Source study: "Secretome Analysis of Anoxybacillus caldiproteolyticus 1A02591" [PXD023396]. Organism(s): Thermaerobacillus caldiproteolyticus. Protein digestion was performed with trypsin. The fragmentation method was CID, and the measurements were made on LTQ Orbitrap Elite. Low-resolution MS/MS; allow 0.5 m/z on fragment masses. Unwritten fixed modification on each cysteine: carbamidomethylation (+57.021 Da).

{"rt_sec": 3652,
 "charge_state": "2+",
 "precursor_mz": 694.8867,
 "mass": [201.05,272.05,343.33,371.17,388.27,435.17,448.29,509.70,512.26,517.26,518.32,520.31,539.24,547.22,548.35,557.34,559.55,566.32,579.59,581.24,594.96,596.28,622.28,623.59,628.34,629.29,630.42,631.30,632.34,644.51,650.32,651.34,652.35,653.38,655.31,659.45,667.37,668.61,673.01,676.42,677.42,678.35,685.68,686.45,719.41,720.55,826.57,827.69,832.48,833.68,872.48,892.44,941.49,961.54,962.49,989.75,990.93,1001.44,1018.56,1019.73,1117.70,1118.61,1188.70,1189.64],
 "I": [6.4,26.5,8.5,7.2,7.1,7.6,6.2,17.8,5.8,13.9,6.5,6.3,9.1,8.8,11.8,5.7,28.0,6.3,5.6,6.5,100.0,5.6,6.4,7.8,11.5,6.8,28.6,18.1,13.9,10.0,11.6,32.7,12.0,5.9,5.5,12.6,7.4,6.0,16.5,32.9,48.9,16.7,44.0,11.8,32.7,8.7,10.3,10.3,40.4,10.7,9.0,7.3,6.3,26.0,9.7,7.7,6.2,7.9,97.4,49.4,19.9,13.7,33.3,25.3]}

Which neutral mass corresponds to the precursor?
The value is 1387.759 Da, the product of (m/z − 1.00728) and 2.

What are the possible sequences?
1. TVAVGEISDELKK (99%)

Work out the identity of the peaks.
594.96 is y11++, 1018.56 is y9, 1019.73 is y9 isotope, 685.68 is precursor-H2O++, 832.48 is y7, 1188.70 is y11, 719.41 is y6, 559.55 is y10++, 272.05 is b3, 961.54 is y8, 1189.64 is y11 isotope, 1117.70 is y10, 509.70 is y9++, 517.26 is y4, 632.34 is y5, 1118.61 is y10 isotope, 644.51 is y12++, 962.49 is y8 isotope, 539.24 is b6-H2O, 872.48 is b9, 720.55 is y6 isotope, 343.33 is a4, 371.17 is b4, 388.27 is y3, 518.32 is y4 isotope, 201.05 is b2, 557.34 is b6

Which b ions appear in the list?
b2, b3, b4, b6 and b9.

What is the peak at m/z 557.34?
The ion observed at m/z 557.34 is b6. It represents the first 6 residues (TVAVGE), charge 1+.